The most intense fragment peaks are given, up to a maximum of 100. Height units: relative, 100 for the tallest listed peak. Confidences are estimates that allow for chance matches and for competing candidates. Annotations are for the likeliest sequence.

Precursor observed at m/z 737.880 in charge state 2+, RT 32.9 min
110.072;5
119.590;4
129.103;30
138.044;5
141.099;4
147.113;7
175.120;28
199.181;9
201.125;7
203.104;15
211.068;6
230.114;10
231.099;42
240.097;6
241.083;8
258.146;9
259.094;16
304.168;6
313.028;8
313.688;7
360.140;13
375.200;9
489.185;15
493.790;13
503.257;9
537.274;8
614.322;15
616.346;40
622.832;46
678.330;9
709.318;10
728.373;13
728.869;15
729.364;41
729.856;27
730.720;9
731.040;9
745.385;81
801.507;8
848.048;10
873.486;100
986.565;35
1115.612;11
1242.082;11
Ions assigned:
175.120,y1
304.168,y2
375.200,y3
503.257,y4
616.346,y5
745.385,y6
873.486,y7
986.565,y8
493.790,y8++
1115.612,y9
622.832,y10++
231.099,b2
360.140,b3
489.185,b4
728.373,y6-NH3
614.322,y10-NH3++
203.104,a2
728.869,parent-H2O++
729.364,parent-NH3++
241.083,Q[+0.9840]E-H2O internal
258.146,KE internal
259.094,Q[+0.9840]E internal
Best match: TQ[+0.9840]EELKELQAER (99%)
Mods: deamidation on Q2
Monoisotopic mass: 1473.7311 Da
Share of listed intensity explained: 74%
Bond coverage: 10 of 11
Neutral mass: 1473.745 Da
Residues whose order the peaks leave open: T1-Q2

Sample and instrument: The sample was prepared from Homo sapiens. Digestion protease: trypsin. How were the ions fragmented? By HCD.